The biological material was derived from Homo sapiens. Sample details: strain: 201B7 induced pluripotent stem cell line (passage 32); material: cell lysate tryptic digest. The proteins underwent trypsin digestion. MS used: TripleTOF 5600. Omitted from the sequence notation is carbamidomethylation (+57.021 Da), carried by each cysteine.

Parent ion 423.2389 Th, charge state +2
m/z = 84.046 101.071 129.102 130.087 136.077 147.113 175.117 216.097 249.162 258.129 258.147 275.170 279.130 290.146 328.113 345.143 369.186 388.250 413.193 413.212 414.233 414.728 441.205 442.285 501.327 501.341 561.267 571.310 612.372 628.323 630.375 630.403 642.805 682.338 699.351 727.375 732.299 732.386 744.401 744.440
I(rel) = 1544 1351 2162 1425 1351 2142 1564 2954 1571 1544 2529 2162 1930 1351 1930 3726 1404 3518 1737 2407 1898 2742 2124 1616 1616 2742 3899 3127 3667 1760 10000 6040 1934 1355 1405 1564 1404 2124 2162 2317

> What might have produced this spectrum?
TNELLQK
Probability: 0.99

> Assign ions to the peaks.
y1 at 147.113, y2 at 275.170, y3 at 388.250, y4 at 501.341, y5 at 630.375, y6 at 744.440, b2 at 216.097, b3 at 345.143, b5 at 571.310, y1-H2O at 129.102, y1-NH3 at 130.087, y2-NH3 at 258.147, y5-H2O at 612.372, b3-NH3 at 328.113, b4-NH3 at 441.205, b6-NH3 at 682.338, p-H2O^2 at 414.233, p-NH3^2 at 414.728, immonium E-H2O at 84.046, immonium Q at 101.071

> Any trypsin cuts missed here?
None.